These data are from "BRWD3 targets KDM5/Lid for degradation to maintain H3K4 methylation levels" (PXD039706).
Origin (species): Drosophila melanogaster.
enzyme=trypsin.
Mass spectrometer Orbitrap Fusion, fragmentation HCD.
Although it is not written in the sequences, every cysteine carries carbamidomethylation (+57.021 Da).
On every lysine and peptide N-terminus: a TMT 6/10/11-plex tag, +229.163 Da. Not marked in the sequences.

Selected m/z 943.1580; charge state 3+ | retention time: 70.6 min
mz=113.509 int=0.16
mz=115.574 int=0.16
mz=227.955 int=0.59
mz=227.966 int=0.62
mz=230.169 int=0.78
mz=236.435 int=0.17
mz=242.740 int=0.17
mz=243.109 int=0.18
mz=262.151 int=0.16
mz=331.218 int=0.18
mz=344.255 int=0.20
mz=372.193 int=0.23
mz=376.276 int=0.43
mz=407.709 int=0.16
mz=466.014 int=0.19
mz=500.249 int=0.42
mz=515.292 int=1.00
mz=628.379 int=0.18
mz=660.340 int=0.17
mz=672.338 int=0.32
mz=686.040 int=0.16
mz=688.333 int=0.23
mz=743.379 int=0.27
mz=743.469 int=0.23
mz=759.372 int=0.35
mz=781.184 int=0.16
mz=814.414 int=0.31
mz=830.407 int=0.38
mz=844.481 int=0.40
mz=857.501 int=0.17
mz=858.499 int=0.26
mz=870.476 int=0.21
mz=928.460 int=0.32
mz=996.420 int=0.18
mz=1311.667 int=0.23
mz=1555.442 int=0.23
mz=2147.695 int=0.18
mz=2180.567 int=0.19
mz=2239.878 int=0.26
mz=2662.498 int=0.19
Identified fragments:
| m/z | ion |
|---|---|
| 515.292 | y5 |
| 230.169 | whole tag |
| 928.460 | b7 |
| 672.338 | b4 |
| 814.414 | b6 |
| 743.379 | b5 |
| 1311.667 | b11 |
| 870.476 | y8 |
| 331.218 | b1 |
| 628.379 | y6 |
| 262.151 | y2 |
Best hit: TPEDAANAQLAIQNQYNQLPGVSR
Est. probability: 0.90
Modified residues: only the fixed ones | Elemental formula: C118[13C]4H196N35[15N]O41 | Theoretical neutral mass: 2826.4463 Da | Share of listed intensity explained: 35% | Source protein: RE49895p (TwdlD, Q9VBD2) | Neutral mass: 2826.452 Da